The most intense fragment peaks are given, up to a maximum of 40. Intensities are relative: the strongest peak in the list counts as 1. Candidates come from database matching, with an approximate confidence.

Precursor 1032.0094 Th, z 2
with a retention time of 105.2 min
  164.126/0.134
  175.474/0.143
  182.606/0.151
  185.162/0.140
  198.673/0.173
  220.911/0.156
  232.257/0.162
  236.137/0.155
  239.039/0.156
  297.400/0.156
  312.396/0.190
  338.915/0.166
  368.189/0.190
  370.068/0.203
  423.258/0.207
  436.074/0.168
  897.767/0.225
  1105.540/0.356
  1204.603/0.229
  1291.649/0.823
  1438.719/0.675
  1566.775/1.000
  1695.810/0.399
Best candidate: NGPVEGAFSVYSD[Carbamidomethyl]FLLYK
How sure: 0.35
Matched peaks: 423.258 y3 | 1105.540 y8 | 1204.603 y9 | 1291.649 y10 | 1438.719 y11 | 1566.775 y13 | 1695.810 y14 | 368.189 b4

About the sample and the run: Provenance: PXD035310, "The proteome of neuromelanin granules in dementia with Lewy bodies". The analysed material came from Homo sapiens. Digestion enzyme: trypsin. The instrument was Orbitrap Fusion Lumos, and the fragmentation method was HCD.